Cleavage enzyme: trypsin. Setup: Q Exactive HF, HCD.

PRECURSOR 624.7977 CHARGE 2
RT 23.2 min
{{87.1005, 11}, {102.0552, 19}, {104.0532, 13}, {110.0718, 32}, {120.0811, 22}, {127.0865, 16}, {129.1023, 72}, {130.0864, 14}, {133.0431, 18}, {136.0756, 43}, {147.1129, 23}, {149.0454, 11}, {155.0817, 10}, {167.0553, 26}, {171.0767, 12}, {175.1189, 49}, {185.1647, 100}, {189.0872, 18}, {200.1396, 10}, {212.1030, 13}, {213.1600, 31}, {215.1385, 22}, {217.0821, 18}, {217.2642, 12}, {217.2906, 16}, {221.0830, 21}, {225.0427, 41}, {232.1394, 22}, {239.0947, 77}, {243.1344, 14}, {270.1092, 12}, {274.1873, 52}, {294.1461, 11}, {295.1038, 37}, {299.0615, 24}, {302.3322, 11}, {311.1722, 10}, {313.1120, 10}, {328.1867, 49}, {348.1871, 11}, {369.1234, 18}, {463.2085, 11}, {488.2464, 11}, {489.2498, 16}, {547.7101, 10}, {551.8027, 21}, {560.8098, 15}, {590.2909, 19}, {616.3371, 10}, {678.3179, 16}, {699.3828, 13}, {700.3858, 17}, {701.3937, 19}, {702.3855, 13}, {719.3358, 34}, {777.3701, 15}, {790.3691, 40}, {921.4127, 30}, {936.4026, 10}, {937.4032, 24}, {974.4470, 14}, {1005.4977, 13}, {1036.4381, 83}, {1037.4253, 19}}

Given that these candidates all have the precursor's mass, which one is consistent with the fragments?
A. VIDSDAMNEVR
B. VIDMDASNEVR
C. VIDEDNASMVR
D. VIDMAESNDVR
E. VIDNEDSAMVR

D, which is VIDMAESNDVR. Tally of matched b and y ions: 6 for A, 7 for B, 6 for C, 9 for D and 7 for E.

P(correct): 99%
Matched peaks:
- 175.1189: y1+
- 274.1873: y2+
- 590.2909: y5+
- 719.3358: y6+
- 790.3691: y7+
- 921.4127: y8+
- 1036.4381: y9+
- 213.1600: b2+
- 328.1867: b3+
- 185.1647: a2+
- 102.0552: E immonium
- 104.0532: M immonium